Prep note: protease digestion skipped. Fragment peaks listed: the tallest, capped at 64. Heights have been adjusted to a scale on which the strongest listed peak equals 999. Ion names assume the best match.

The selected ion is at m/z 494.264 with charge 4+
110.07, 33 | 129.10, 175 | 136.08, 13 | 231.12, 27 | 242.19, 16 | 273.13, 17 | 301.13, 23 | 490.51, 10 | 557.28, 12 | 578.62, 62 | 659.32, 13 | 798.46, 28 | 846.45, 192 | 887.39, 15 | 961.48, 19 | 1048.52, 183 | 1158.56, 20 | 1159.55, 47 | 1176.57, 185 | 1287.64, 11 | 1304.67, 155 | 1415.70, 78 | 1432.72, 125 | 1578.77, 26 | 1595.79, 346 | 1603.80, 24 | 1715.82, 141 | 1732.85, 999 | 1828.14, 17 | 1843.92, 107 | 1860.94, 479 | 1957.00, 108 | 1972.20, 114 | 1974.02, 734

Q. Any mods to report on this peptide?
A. None to report.

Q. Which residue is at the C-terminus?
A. Glutamate (E)

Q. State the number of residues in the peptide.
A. 16 amino acid residues.

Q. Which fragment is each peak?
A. [(110.07, "immonium H"), (136.08, "immonium Y"), (242.19, "b2"), (273.13, "HY-CO internal"), (301.13, "HY internal"), (557.28, "KHYQ internal"), (659.32, "y5-NH3"), (798.46, "b6"), (846.45, "y7"), (961.48, "y8"), (1048.52, "y9"), (1158.56, "y10-H2O"), (1159.55, "y10-NH3"), (1176.57, "y10"), (1287.64, "y11-NH3"), (1304.67, "y11"), (1415.70, "y12-NH3"), (1432.72, "y12"), (1578.77, "y13-NH3"), (1595.79, "y13"), (1715.82, "y14-NH3"), (1732.85, "y14"), (1843.92, "y15-NH3"), (1860.94, "y15"), (1974.02, "prec")]

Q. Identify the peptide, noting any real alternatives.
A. IKHYQKQSDGLCRRLE, 99%

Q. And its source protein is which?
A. Tyrosine-protein kinase (Lyn, D4QGC1), residues 208 to 223; it is shared, with other genes numbering 1.

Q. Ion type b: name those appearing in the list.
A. b2 and b6.

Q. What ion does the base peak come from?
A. The peak at m/z 1732.85 is assigned to y14, which represents the last 14 residues (HYQKQSDGLCRRLE), charge 1+.

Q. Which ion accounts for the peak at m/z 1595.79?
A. That peak, m/z 1595.79, is y13: the last 13 residues (YQKQSDGLCRRLE), charge 1+.